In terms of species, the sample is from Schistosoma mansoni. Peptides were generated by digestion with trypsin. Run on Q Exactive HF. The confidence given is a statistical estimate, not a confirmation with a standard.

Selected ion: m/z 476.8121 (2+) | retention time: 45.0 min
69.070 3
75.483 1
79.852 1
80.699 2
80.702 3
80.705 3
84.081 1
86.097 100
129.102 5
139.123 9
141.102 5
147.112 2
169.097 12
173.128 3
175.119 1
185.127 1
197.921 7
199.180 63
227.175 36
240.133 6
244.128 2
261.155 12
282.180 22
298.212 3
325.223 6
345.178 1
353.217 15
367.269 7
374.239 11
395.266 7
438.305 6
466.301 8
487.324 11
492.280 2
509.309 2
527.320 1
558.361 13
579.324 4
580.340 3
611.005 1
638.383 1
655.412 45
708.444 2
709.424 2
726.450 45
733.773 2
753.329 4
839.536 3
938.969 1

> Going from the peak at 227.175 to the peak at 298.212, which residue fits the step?
gap=71.037; residue=alanine (A); residue mass=71.037

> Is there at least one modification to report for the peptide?
None.

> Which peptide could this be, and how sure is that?
IIAPALINK (very high)

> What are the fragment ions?
84.081 immonium K-NH3, 86.097 immonium L/I, 129.102 y1-H2O, 141.102 int AP-CO, 147.112 y1, 169.097 int AP, 185.127 int IA, 199.180 a2, 227.175 b2, 240.133 int APA, 244.128 y2-NH3, 261.155 y2, 282.180 int IAP, 298.212 b3, 353.217 int IAPA, 367.269 a4, 374.239 y3, 395.266 b4, 438.305 a5, 466.301 b5, 487.324 y4, 509.309 int PALIN, 558.361 y5, 638.383 y6-NH3, 655.412 y6, 709.424 y7-NH3, 726.450 y7, 839.536 y8

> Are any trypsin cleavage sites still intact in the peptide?
No site was missed.